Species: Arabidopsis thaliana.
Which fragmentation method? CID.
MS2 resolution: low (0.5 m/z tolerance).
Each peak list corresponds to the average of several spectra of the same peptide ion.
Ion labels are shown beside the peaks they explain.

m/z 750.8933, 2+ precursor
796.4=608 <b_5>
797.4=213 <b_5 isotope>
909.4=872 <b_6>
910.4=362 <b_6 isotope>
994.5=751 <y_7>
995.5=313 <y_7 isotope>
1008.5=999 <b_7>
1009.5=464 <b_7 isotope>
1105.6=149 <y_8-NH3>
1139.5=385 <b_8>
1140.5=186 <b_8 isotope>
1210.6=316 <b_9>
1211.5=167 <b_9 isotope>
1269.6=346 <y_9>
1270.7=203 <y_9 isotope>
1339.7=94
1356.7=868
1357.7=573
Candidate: [iTRAQ4plex]-SFQC[Carbamidomethyl]ELVMAK[iTRAQ4plex] 99%
Mods: an iTRAQ 4-plex tag on the N-terminus, carbamidomethylation on C4 and an iTRAQ 4-plex tag on K10 | Backbone bonds with an ion: 7 of 9 | From protein: Ribulose bisphosphate carboxylase/oxygenase activase, chloroplastic (RCA, P10896) | Protein positions: 172-181 | Taxon: Arabidopsis thaliana